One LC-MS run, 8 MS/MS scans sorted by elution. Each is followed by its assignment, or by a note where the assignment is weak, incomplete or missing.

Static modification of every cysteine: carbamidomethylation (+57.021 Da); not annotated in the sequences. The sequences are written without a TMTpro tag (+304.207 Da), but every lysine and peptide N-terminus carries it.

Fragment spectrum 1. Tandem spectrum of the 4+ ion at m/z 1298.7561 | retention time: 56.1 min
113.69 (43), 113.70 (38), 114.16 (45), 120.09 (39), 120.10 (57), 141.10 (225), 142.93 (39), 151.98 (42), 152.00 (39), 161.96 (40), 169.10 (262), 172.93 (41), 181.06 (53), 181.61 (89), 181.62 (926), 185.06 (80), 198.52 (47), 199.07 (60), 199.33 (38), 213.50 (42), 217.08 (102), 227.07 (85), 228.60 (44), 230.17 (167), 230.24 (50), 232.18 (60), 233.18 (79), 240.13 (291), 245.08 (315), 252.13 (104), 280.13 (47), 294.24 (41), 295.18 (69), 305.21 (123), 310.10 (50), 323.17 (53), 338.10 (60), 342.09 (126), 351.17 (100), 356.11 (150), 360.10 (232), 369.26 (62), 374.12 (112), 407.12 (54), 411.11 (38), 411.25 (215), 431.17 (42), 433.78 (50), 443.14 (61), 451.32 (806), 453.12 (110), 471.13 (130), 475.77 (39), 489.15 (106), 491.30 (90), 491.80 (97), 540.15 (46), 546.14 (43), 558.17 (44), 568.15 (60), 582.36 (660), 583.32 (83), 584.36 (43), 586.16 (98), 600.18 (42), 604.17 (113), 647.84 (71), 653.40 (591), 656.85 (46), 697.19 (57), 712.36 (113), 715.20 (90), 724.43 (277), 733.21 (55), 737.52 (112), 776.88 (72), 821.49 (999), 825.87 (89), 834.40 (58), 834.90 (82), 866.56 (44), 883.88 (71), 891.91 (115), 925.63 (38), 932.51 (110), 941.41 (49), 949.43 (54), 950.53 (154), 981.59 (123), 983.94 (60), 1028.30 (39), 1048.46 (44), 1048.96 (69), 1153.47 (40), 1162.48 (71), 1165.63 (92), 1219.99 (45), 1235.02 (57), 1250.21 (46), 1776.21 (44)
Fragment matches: 141.10 int(PA-28), 169.10 int(PA), 217.08 int(ED-28), 227.07 int(ED-18), 240.13 int(PAA), 245.08 int(ED), 305.21 tag ion, 342.09 int(EDD-18), 356.11 int(DEE-18), 360.10 int(EDD), 369.26 b1^2, 374.12 int(DEE), 411.25 y5^2, 433.78 b2^2, 451.32 y1, 475.77 y6^2, 489.15 int(EEDD), 491.30 b3^2, 491.80 b3^2 iso1, 582.36 y2, 583.32 b5-98^2, 647.84 b6-98^2, 653.40 y3, 712.36 b7-98^2, 724.43 y4, 737.52 b1, 776.88 b8-98^2, 821.49 y5, 825.87 b8^2, 834.40 b9-98^2, 834.90 b9-98^2 iso1, 866.56 b2, 891.91 b10-98^2, 932.51 y6-18, 949.43 b11-98^2, 950.53 y6, 981.59 b3, 1165.63 b5-98
Top candidate: KEDS(ph)DEEEDDDS(ph)EEDEEDDEDEDEDEDEIEPAAMK 90%

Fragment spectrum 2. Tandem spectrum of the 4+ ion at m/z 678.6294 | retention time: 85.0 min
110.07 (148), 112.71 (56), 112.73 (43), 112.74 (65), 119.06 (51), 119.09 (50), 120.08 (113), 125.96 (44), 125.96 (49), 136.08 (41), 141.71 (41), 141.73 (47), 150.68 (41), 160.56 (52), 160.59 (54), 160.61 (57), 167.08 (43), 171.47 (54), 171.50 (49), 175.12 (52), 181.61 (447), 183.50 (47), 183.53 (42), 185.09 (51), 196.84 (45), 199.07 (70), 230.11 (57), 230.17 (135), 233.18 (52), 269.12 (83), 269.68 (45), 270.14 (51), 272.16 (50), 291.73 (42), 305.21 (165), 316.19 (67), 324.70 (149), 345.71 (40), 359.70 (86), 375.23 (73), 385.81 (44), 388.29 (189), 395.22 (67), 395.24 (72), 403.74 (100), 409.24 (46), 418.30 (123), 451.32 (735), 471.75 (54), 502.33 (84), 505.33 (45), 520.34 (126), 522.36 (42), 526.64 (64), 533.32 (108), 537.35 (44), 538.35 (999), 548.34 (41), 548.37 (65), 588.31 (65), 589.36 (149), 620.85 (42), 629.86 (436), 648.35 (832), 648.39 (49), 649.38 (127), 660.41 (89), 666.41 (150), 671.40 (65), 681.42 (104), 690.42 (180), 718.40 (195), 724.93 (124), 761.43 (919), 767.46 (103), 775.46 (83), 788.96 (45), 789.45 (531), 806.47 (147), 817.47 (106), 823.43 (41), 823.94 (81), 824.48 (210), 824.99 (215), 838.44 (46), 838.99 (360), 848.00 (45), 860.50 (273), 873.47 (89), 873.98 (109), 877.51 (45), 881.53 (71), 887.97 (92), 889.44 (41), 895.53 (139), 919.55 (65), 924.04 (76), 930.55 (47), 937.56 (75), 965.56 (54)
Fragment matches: 230.11 int(TQ), 269.68 y2^2, 272.16 int(LGT), 305.21 tag ion, 324.70 y3-18^2, 375.23 y4-18^2, 403.74 y5-18^2, 418.30 b1, 451.32 y1, 505.33 a2, 520.34 y2-18, 533.32 b2, 538.35 y2, 648.35 b3, 648.39 y3-18, 649.38 y3-17, 666.41 y3, 681.42 b7-18^2, 690.42 b7^2, 724.93 b8-98^2, 761.43 b4, 767.46 y4, 789.45 b9-98^2, 806.47 y5-18, 824.48 y5, 838.44 b9^2, 838.99 b10-98^2, 860.50 b5, 873.98 y10-18^2, 877.51 y11-98^2, 887.97 b10^2, 895.53 b11-98^2, 919.55 y6-18, 924.04 b12-98^2, 937.56 y6
Top candidate: LDDLVSKS(ph)EVLGTQSK 80% / LDDLVS(ph)KSEVLGTQSK 20%
The site of the modification is ambiguous.

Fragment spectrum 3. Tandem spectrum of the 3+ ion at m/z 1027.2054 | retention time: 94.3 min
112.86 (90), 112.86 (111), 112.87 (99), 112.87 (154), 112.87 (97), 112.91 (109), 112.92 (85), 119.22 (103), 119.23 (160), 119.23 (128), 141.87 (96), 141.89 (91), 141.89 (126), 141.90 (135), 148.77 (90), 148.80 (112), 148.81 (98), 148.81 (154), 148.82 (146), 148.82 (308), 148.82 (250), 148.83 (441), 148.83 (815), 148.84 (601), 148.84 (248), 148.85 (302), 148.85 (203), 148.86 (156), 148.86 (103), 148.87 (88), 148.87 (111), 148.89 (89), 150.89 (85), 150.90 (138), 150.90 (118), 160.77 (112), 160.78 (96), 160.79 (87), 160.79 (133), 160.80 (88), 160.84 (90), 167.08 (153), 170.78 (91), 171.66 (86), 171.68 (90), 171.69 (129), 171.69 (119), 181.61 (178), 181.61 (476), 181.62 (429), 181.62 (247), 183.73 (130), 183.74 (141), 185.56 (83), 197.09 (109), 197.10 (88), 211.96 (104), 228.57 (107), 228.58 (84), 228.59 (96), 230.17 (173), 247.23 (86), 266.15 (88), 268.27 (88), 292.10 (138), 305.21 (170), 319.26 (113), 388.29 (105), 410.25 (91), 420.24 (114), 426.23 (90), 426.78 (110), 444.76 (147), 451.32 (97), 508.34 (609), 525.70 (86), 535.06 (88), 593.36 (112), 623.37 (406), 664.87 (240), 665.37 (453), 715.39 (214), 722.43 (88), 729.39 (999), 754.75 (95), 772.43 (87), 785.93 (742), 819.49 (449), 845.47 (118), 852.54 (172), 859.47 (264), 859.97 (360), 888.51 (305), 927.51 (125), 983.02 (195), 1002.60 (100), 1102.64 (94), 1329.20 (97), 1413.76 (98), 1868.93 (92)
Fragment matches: 305.21 tag ion, 420.24 b1, 426.78 b2^2, 444.76 y6-17^2, 451.32 y1, 508.34 y2, 664.87 b6^2, 729.39 b7^2, 785.93 b8^2, 852.54 b2, 859.47 b9^2, 859.97 b9^2 iso1, 888.51 y6-17, 1102.64 y8-17
Top candidate: DKPTYDEIFY(ph)TLSPVNGK 40% / DKPTYDEIFYTLS(ph)PVNGK 40% / DKPTYDEIFYT(ph)LSPVNGK 5%
The site of the modification is ambiguous.

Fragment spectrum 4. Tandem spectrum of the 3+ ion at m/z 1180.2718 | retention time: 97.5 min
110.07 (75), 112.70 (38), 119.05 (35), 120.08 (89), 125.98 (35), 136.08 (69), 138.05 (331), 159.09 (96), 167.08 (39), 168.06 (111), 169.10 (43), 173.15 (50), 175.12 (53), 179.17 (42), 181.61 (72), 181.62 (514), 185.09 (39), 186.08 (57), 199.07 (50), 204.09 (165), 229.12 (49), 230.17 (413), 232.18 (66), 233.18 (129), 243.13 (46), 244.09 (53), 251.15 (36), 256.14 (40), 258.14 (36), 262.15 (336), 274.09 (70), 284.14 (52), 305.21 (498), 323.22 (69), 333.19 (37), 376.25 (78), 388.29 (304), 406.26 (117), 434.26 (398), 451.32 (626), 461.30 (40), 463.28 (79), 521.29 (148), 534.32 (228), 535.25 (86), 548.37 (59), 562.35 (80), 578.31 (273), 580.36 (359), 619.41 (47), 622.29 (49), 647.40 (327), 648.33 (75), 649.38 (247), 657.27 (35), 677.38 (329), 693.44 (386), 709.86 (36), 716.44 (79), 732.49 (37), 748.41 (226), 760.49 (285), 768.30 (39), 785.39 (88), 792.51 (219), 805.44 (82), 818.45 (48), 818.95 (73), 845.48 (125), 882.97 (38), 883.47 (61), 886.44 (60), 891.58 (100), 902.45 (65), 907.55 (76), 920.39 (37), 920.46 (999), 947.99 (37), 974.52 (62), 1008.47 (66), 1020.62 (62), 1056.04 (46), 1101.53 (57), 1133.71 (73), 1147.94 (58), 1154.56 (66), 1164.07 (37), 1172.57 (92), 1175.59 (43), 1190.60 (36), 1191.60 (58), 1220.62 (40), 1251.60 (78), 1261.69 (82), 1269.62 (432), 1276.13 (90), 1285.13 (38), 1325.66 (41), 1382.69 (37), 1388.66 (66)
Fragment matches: 159.09 imm W, 244.09 int(AGD), 305.21 tag ion, 406.26 a1, 434.26 b1, 451.32 y1, 521.29 b2, 562.35 y2-18, 578.31 b3, 580.36 y2, 649.38 a4, 677.38 b4, 693.44 y3, 716.44 int(PWK), 748.41 b5, 792.51 y4, 805.44 b6, 818.45 b10^2, 818.95 b10^2 iso1, 845.48 int(PWKE), 882.97 b11^2, 883.47 b11^2 iso1, 891.58 y5, 902.45 b7-18, 920.46 b7, 974.52 int(PWKEE), 1020.62 y6, 1133.71 y7, 1154.56 b16-98^2
Top candidate: ESGVAGDPWKEET(ph)DTDLEVVLEK 55% / ESGVAGDPWKEETDT(ph)DLEVVLEK 45%
The site of the modification is ambiguous.

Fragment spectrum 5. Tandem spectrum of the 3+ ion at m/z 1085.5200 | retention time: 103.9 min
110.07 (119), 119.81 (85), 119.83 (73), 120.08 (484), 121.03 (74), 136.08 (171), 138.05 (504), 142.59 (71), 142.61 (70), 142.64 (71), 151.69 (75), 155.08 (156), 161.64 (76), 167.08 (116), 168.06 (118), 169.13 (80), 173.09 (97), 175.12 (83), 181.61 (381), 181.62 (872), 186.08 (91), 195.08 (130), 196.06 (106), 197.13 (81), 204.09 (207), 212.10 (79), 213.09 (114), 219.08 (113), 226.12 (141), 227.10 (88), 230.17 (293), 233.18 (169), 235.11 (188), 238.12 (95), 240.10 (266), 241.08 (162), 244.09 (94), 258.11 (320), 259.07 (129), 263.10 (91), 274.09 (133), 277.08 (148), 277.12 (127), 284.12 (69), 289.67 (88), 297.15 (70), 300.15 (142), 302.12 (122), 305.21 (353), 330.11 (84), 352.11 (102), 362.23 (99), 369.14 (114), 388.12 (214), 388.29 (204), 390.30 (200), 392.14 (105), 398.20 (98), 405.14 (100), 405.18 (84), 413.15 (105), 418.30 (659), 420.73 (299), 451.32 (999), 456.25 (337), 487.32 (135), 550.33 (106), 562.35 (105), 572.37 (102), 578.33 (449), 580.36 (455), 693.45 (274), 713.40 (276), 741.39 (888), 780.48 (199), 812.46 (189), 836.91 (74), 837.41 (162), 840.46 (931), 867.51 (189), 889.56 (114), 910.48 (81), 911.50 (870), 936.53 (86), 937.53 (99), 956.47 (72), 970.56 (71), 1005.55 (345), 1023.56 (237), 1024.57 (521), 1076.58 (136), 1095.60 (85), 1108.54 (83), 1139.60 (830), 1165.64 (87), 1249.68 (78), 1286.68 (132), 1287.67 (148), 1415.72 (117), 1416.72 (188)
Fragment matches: 120.08 imm F, 136.08 imm Y, 155.08 int(AT-18), 173.09 int(AT), 219.08 int(M(ox)A), 235.11 int(DF-28), 240.10 int(EQ-18), 258.11 int(EQ), 259.07 int(EM(ox)-18), 263.10 int(DF), 277.08 int(EM(ox)), 277.12 int(FE), 300.15 int(ALD), 305.21 tag ion, 390.30 a1, 392.14 int(DFE), 405.14 int(QEM(ox)), 405.18 int(FEQ), 418.30 b1, 451.32 y1, 550.33 a2, 562.35 y2-18, 578.33 b2, 580.36 y2, 693.45 y3, 713.40 a3, 741.39 b3, 780.48 y4, 812.46 a4, 840.46 b4, 867.51 y5, 911.50 b5, 936.53 y6-98, 937.53 y6-98 iso1, 1023.56 y7-98, 1024.57 b6, 1139.60 b7, 1165.64 y9-98, 1286.68 b8, 1287.67 b8 iso1, 1415.72 b9, 1416.72 b9 iso1
Top candidate: LCYVALDFEQEM(ox)ATAASS(ph)SSLEK 75% / LCYVALDFEQEM(ox)ATAAS(ph)SSSLEK 20%
The site of the modification is ambiguous.

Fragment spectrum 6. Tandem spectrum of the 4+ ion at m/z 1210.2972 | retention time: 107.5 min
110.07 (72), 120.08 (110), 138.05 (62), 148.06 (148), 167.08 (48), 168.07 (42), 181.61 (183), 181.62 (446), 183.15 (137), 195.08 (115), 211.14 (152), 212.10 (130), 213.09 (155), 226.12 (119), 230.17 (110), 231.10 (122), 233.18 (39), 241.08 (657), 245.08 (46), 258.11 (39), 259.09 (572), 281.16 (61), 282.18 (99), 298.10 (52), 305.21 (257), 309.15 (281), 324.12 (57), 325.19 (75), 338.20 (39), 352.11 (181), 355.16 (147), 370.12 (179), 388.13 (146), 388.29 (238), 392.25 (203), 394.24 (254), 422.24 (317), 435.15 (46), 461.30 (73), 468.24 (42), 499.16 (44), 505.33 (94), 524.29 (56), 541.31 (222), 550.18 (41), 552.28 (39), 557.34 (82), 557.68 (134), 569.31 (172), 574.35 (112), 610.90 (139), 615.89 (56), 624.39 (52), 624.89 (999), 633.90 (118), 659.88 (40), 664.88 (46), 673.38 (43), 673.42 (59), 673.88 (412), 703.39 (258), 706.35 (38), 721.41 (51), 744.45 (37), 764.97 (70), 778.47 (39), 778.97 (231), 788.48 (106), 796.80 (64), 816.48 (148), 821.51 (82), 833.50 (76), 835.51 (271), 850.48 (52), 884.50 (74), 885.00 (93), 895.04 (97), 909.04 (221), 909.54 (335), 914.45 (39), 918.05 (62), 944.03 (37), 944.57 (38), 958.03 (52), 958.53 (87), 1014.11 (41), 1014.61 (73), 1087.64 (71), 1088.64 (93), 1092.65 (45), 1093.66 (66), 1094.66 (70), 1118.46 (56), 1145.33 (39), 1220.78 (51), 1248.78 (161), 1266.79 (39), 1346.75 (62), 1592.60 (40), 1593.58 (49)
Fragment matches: 110.07 imm H, 120.08 imm F, 148.06 y1, 259.09 y2-18, 282.18 int(PLA), 305.21 tag ion, 309.15 int(PPN), 325.19 int(PNL), 355.16 int(PQE), 388.13 y3-18, 392.25 b1, 422.24 int(PPNL), 468.24 int(PQEI), 505.33 b2, 550.18 int(HCHD), 569.31 int(PPNLF), 574.35 b3-98, 624.89 b6-98^2, 664.88 b6-18^2, 673.42 b7-98^2, 673.88 b6^2, 703.39 b4-98, 706.35 int(PQEITH), 778.97 b9-98^2, 816.48 b5-98, 835.51 b10-98^2, 884.50 b10^2, 885.00 b10^2 iso1, 909.04 b11-98^2, 909.54 b11-98^2 iso1, 914.45 b5, 958.03 b11^2, 958.53 b11^2 iso1, 1014.11 b13-98^2, 1014.61 b13-98^2 iso1, 1248.78 b6-98, 1346.75 b6
Top candidate: SIS(ph)EIKPPNLFPLAPQEITHCHDEDDDEEEEEEEE 90%

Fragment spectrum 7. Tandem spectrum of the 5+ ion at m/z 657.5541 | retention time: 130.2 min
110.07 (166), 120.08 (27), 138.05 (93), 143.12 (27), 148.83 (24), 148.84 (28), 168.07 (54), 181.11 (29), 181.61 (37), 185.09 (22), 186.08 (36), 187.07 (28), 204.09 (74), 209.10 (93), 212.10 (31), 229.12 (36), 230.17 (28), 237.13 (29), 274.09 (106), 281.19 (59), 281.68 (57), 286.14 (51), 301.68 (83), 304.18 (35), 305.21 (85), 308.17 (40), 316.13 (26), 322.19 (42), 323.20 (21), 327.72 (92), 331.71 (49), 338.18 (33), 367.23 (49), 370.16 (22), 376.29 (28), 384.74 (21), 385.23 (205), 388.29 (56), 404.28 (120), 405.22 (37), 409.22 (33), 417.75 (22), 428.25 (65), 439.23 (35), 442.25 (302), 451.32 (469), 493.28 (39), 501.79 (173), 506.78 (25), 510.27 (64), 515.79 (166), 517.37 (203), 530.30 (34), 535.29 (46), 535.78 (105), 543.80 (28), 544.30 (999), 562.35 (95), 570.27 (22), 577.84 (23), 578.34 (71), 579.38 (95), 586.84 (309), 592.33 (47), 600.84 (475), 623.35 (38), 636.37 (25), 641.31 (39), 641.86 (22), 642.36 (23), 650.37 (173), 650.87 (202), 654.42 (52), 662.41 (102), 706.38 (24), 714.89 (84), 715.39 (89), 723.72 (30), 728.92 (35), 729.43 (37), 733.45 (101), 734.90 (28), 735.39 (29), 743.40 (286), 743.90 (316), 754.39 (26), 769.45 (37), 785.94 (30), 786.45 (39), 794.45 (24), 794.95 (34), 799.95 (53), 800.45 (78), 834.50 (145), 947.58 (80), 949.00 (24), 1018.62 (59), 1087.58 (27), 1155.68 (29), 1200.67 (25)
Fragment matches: 110.07 imm H, 120.08 imm F, 181.11 int(HA-28), 187.07 int(EG), 209.10 int(HA), 229.12 int(VE), 237.13 int(VH), 281.68 y2-17^2, 286.14 int(VEG), 305.21 tag ion, 308.17 int(VHA), 322.19 int(HAI), 327.72 b3^2, 331.71 y3-98^2, 338.18 int(TVH), 367.23 y4-98^2, 376.29 a1, 385.23 b4^2, 404.28 b1, 409.22 int(TVHA), 417.75 y5-98^2, 439.23 int(TTVH), 442.25 b5^2, 451.32 y1, 506.78 b6-18^2, 515.79 b6^2, 517.37 b2, 535.29 b7-18^2, 535.78 b7-17^2, 544.30 b7^2, 562.35 y2-17, 578.34 y8-98^2, 579.38 y2, 592.33 b8-17^2, 600.84 b8^2, 641.86 b9-17^2, 642.36 b9-17^2 iso1, 650.37 b9^2, 650.87 b9^2 iso1, 654.42 b3, 662.41 y3-98, 706.38 b10-17^2, 714.89 b10^2, 715.39 b10^2 iso1, 728.92 y11-98^2, 729.43 y11-98^2 iso1, 733.45 y4-98, 734.90 b11-17^2, 735.39 b11-17^2 iso1, 743.40 b11^2, 743.90 b11^2 iso1, 769.45 b4, 794.45 y12-98^2, 794.95 y12-98^2 iso1, 799.95 b12^2, 800.45 b12^2 iso1, 834.50 y5-98, 947.58 y6-98, 1018.62 y7-98, 1087.58 b7, 1155.68 y8-98, 1200.67 b8
Top candidate: VIHDNFGIVEGLMTTVHAITAT(ph)QK 98%

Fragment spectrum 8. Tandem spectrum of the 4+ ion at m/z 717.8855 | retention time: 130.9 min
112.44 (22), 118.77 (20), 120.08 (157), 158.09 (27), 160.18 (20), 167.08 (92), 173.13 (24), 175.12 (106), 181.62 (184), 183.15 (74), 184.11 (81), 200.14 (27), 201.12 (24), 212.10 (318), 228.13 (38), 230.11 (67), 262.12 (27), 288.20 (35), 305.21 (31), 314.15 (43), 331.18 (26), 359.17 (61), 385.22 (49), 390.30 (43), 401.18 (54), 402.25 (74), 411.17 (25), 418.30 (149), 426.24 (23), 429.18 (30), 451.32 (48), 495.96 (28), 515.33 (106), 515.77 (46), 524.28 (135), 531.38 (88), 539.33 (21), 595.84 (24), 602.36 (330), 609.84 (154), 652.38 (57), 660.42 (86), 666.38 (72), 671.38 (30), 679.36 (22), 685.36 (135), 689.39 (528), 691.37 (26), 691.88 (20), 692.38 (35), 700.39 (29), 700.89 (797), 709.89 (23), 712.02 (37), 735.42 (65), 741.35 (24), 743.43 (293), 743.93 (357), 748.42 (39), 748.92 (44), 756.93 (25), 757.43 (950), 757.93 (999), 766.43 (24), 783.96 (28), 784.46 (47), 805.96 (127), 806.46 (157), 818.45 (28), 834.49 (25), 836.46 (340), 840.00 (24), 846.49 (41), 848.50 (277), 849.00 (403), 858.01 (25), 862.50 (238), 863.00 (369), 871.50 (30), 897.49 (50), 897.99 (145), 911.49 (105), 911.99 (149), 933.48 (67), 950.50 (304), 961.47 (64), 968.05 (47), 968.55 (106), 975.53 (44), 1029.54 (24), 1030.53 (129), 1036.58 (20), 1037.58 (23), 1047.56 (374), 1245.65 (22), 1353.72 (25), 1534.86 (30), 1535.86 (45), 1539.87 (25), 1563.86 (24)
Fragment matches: 120.08 imm F, 158.09 y1-17, 173.13 int(SL-28), 175.12 y1, 184.11 int(PN-28), 200.14 int(LN-28), 201.12 int(SL), 212.10 int(PN), 228.13 int(LN), 262.12 int(NF), 288.20 y2, 305.21 tag ion, 359.17 int(PNF), 385.22 y3-17, 390.30 a1, 402.25 y3, 418.30 b1, 515.33 y4, 515.77 y9-17^2, 524.28 y9^2, 531.38 b2, 602.36 y5, 609.84 b8^2, 660.42 b3, 666.38 b9^2, 671.38 y6-18, 689.39 y6, 700.89 b10-98^2, 757.43 b11-98^2, 757.93 b11-98^2 iso1, 805.96 b12-98^2, 806.46 b12-98^2 iso1, 818.45 y7-18, 836.46 y7, 846.49 b5, 862.50 b13-98^2, 863.00 b13-98^2 iso1, 911.49 b13^2, 911.99 b13^2 iso1, 933.48 y8-17, 950.50 y8, 968.05 b15-98^2, 968.55 b15-98^2 iso1, 975.53 b6, 1029.54 y9-18, 1030.53 y9-17, 1047.56 y9
Top candidate: LLEGEESRIS(ph)LPLPNFSSLNLR 99%

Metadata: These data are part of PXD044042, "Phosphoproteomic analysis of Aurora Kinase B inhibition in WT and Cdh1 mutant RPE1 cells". Taxonomy: Homo sapiens. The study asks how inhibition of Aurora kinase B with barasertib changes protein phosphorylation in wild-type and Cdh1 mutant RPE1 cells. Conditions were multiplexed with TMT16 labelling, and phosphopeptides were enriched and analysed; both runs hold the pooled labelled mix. Conditions of this sample: strain: RPE1; material: cells; tmt mix: wild type and Cdh1 mutant, barasertib and untreated. Proteins were digested with trypsin. The instrument in this experiment was Orbitrap Eclipse; ions were fragmented by HCD.